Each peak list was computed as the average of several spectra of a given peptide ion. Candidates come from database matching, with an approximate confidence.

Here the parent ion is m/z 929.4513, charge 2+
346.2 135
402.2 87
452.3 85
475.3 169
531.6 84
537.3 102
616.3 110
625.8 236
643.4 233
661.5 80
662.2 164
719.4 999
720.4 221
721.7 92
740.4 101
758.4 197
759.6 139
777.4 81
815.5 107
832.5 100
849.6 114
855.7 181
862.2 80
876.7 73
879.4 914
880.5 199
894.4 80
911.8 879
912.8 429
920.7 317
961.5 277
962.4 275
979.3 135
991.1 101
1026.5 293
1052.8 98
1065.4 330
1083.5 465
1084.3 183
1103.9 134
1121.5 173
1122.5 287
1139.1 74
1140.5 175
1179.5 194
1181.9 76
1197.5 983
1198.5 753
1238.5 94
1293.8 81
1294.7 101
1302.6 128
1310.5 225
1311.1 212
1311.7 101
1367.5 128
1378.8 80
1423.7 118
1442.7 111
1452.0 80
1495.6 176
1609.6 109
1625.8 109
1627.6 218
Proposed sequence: VYATLINGFC[Carbamidomethyl]PFENGR (0.99)
Modifications: carbamidomethylation on C10 | Theoretical neutral mass: 1856.8880 Da | Explained intensity: 55% | Bond coverage: 9 of 15 | Protein's organism: Schizosaccharomyces pombe
Marked peaks: 346.2: y3, 475.3: y4, 643.4: b6-18, 661.5: b6, 719.4: y6, 720.4: y6 iso1, 758.4: b7-17, 815.5: b8-17, 832.5: b8, 879.4: y7, 880.5: y7 iso1, 920.7: precursor-18^2, 961.5: b9-18, 1026.5: y8, 1083.5: y9, 1084.3: y9 iso1, 1121.5: b10-18, 1122.5: b10-17, 1179.5: y10-18, 1197.5: y10, 1198.5: y10 iso1, 1310.5: y11, 1423.7: y12

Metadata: Biological source: Schizosaccharomyces pombe. Ions fragmented via CID. The fragment scans are low resolution (about ±0.5 m/z).